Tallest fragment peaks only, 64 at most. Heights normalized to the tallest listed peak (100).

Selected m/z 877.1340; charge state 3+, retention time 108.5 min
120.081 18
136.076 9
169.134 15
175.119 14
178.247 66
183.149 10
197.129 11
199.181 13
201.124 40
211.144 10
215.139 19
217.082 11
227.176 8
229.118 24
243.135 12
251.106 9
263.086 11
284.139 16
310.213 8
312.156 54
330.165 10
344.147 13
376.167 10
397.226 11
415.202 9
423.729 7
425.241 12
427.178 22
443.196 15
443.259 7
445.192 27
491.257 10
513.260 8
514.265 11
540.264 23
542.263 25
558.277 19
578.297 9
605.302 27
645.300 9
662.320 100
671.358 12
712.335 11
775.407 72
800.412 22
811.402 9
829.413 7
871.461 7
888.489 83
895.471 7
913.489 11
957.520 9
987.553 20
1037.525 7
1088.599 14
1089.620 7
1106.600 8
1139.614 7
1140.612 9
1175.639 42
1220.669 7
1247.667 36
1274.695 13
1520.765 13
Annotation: y1 +R (175.119), y4 +SQT (491.257), y5 +N (605.302), y6 +G (662.320), y7 +I (775.407), y8 +I (888.489), y9 +V (987.553), y10 +T (1088.599), y11 +S (1175.639), y12 +V (1274.695), y14 +DM (1520.765), b2 +DL (229.118), b3 +D (344.147), b4 +T (445.192), b5 +L (558.277), b6 +L (671.358), b7 +E (800.412), b8 +L (913.489), y6-NH3 (645.300), b4-H2O (427.178), b5-H2O (540.264), b8-H2O (895.471), a2 (201.124), precursor-NH3^3+ (871.461), int(PV-CO) (169.134), int(LP-CO) (183.149), int(PV) (197.129), int(LL-CO) (199.181), int(LP) (211.144), int(TL) (215.139), int(DT) (217.082), int(LL) (227.176), int(LE) (243.135), int(LPV) (310.213), int(PVD) (312.156), int(LDT) (330.165), int(LPVD) (425.241), int(PVDM) (443.196), int(PVDMV) (542.263)
Top hit: DLDTLLELPVDMVSTVIIGNSQTR 0.99
Modifications: none
Molecular formula: C113H193N29O40S
Calculated mass: 2628.3680 Da
Explained intensity: 74%
Order not shown by the fragments: D1-L2, P9-V10, D11-M12, S21-T23

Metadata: Source species: Moorella thermoacetica ATCC 39073. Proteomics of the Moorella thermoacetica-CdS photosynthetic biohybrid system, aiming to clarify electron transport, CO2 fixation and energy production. Conditions of this sample: strain: ATCC 39073. Proteins were cut into peptides with trypsin. The instrument in this experiment was Orbitrap Fusion Lumos; ions were fragmented by HCD.